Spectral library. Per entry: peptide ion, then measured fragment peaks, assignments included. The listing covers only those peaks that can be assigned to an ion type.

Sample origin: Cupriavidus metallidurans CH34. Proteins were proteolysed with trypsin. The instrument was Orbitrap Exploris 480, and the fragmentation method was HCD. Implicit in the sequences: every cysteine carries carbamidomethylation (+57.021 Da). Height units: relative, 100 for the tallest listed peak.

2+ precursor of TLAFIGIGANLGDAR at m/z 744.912
175.119	18	y1
186.087	6	int AN
187.144	44	a2
191.118	9	int AF-CO
197.128	4	b2-H2O
215.139	54	b2
219.112	12	int AF
228.134	6	int NL
233.165	8	int FI-CO
243.108	5	int GAN
246.156	54	y2
261.159	4	int FI
268.165	5	b3-H2O
286.176	53	b3
318.181	5	int FIG
405.247	9	a4
415.234	6	b4-H2O
433.243	11	b4
472.256	4	y10²⁺
603.346	6	b6
645.330	6	y6
716.365	8	y7
773.390	55	y8
886.470	17	y9
943.494	100	y10
1056.579	37	y11
1203.648	17	y12
1274.687	16	y13
Confidence: near certain, 99%